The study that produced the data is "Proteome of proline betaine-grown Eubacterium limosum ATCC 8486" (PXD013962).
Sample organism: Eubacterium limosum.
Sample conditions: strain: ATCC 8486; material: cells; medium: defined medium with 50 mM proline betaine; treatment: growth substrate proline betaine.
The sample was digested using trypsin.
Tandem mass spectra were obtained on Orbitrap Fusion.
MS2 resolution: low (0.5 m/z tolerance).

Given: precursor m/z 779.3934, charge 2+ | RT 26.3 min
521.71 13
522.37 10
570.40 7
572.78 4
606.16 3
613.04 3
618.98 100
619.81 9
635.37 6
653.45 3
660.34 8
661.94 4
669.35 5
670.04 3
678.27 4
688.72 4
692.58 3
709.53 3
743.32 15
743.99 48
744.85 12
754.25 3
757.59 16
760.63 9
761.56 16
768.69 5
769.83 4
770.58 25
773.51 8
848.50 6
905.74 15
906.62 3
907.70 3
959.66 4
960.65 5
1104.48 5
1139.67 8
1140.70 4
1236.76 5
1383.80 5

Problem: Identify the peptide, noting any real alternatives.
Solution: {"YGTPPHGGLAFGLDR": "secure, 99%"}

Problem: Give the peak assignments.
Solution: y8 (848.50) | y9 (905.74) | y10++ (521.71) | y11 (1139.67) | y11++ (570.40) | y12 (1236.76) | y12++ (618.98) | y13++ (669.35) | b6 (653.45) | b14 (1383.80) | y7-H2O (773.51) | b6-H2O (635.37) | y6-H2O or y13-H2O++ (660.34) | precursor-H2O++ (770.58) | y9 M+1 (906.62) | y11 M+1 (1140.70)

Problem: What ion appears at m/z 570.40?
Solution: m/z 570.40 is y11++: the last 11 residues (PHGGLAFGLDR), charge 2+.

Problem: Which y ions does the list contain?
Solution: y8, y9, y10, y11, y12 and y13.

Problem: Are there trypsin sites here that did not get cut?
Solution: The peptide contains none.